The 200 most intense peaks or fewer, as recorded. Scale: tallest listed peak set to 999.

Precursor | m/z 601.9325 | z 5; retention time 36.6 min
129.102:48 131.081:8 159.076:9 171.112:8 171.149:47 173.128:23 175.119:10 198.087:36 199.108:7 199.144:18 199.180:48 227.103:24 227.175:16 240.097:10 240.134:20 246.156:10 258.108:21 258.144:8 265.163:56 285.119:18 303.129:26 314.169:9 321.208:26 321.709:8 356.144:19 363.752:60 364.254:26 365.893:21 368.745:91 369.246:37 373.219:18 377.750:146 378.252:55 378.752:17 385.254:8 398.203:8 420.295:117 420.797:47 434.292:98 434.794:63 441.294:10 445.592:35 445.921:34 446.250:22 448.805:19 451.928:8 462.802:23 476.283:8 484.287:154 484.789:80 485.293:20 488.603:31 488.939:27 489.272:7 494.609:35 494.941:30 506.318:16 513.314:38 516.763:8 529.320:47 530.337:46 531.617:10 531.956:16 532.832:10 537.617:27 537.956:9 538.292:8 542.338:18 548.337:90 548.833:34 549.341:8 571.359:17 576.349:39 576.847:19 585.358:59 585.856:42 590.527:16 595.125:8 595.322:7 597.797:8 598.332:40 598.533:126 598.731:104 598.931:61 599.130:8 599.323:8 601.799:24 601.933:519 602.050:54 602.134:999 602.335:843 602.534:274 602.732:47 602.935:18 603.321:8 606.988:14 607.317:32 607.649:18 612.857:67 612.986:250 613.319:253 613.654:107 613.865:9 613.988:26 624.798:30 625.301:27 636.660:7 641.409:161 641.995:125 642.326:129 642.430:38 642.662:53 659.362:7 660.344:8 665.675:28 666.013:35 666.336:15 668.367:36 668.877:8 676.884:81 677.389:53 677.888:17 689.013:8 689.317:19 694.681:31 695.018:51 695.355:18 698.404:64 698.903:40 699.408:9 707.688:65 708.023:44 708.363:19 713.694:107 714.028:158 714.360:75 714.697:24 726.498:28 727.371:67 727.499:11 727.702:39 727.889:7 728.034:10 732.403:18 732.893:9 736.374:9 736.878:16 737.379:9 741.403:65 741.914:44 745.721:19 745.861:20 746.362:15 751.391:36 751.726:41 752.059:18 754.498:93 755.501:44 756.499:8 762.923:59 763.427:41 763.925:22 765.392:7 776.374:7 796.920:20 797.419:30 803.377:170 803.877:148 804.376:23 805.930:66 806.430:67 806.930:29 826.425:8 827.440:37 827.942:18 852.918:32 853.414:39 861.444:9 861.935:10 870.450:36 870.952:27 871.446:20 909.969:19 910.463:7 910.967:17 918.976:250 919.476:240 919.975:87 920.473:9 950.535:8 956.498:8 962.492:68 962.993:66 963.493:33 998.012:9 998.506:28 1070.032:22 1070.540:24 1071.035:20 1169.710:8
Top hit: EARKRILGSASPEEEQEKPILDRPTR, highly likely
Mods: none; Molecular formula: C127H217N41O43; Backbone bonds with an ion: 16 of 25; From protein: SUZ RNA-binding domain-containing (SZRD1, Q7Z422); Taxon: Homo sapiens
Peak annotations:
131.081  int(SA-28)
159.076  int(SA)
171.112  int(LG)
175.119  y1
199.108  int(PT)
199.180  int(IL-28)
227.103  int(PE)
227.175  int(IL)
240.097  int(EQ-18)
240.134  int(EK-18)
258.108  int(EQ)
258.144  int(EK)
265.163  y4^2
303.129  int(GSAS)
314.169  y5-17^2
356.144  int(PEE)
365.893  y9^3
373.219  y3
484.287  y8^2
484.789  y8^2 iso1
485.293  y8^2 iso2
494.609  y12^3
494.941  y12^3 iso1
529.320  y4
537.617  y13^3
537.956  y13^3 iso1
538.292  y13^3 iso2
548.337  y9^2
548.833  y9^2 iso1
598.332  prec-18^5
598.533  prec-18^5 iso1
598.731  prec-18^5 iso2
598.931  prec-18^5 iso3
612.857  y10^2
612.986  y15^3
613.319  y15^3 iso1
613.654  y15^3 iso2
613.988  y15^3 iso3
641.995  y16^3
642.326  y16^3 iso1
642.662  y16^3 iso2
665.675  y17^3
666.013  y17^3 iso1
668.367  y11-17^2
676.884  y11^2
677.389  y11^2 iso1
677.888  y11^2 iso2
694.681  y18^3
695.018  y18^3 iso1
695.355  y18^3 iso2
713.694  y19^3
714.028  y19^3 iso1
714.360  y19^3 iso2
714.697  y19^3 iso3
732.403  y12-18^2
732.893  y12-17^2
741.403  y12^2
751.391  y20^3
751.726  y20^3 iso1
752.059  y20^3 iso2
796.920  y13-18^2
797.419  y13-17^2
805.930  y13^2
806.430  y13^2 iso1
806.930  y13^2 iso2
827.440  b15^2
827.942  b15^2 iso1
861.444  y14-18^2
870.450  y14^2
870.952  y14^2 iso1
871.446  y14^2 iso2
909.969  y15-18^2
910.463  y15-18^2 iso1
918.976  y15^2
919.476  y15^2 iso1
919.975  y15^2 iso2
920.473  y15^2 iso3
950.535  y8-17
962.492  y16^2
962.993  y16^2 iso1
963.493  y16^2 iso2
998.012  y17^2
1070.032  y19^2
1070.540  y19^2 iso1
1071.035  y19^2 iso2

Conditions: Sample from Homo sapiens. Ion dissociation was performed by HCD.